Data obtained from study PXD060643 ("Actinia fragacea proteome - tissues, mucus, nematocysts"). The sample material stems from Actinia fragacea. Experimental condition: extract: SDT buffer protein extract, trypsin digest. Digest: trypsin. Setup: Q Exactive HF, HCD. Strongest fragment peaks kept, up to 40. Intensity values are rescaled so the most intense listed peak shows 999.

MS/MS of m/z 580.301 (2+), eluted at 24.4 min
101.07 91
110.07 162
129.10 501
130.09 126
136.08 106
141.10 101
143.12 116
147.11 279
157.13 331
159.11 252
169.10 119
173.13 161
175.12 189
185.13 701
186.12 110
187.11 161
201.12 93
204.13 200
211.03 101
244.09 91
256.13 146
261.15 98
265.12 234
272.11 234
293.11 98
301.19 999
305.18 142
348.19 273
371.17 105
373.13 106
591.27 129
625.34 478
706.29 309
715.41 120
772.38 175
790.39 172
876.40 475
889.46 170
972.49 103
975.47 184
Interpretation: IAVGIDNESGK[Carbamidomethyl]
Confidence in the match: 0.70
Measured neutral mass: 1158.587 Da
Identified fragments:
  204.13 y1 +K[Carbamidomethyl]
  261.15 y2 +G
  348.19 y3 +S
  591.27 y5 +NE
  706.29 y6 +D
  876.40 y8 +GI
  975.47 y9 +V
  185.13 b2 +IA
  186.12 y1-H2O
  187.11 y1-NH3
  157.13 a2